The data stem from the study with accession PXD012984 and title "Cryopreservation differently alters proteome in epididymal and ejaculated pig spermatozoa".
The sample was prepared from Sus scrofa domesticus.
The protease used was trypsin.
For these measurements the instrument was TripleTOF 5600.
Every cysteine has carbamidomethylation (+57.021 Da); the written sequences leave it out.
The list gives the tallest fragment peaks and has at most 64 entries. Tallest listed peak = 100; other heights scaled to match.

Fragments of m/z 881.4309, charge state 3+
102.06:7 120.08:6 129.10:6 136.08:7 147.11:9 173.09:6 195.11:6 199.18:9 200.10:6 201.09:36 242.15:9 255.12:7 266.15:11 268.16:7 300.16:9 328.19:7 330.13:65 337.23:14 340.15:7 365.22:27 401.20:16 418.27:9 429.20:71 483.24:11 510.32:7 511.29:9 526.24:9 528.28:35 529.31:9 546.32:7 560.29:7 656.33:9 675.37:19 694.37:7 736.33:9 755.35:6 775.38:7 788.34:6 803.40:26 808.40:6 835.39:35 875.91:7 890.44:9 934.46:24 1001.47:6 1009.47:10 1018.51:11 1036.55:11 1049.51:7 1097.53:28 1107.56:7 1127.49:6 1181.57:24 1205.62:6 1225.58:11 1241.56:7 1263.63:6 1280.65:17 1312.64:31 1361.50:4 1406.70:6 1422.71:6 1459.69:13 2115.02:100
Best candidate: AEEVVPPAVYQFSQYVCEQTGLK (0.99)
Modified residues: only the fixed ones
Monoisotopic mass: 2641.2734 Da
Bonds covered: 15 of 22
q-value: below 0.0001
Order not shown by the fragments: A1-E2, P7-V9, Y10-Q11, F12-S13, T20-L22
Labelled peaks: 102.06 = imm(E); 120.08 = imm(F); 129.10 = y(1)-H2O; 136.08 = imm(Y); 147.11 = y(1); 173.09 = a(2); 195.11 = int(PP); 201.09 = b(2); 266.15 = int(PPA); 330.13 = b(3); 365.22 = int(VPPA); 418.27 = y(4); 429.20 = b(4); 528.28 = int(PPAVY); 546.32 = y(5); 675.37 = y(6); 835.39 = y(7); 875.91 = y(14)(2+); 934.46 = y(8); 1009.47 = y(17)(2+); 1049.51 = y(18)-NH3(2+); 1097.53 = y(9); 1225.58 = y(10); 1459.69 = y(12); 2115.02 = y(18)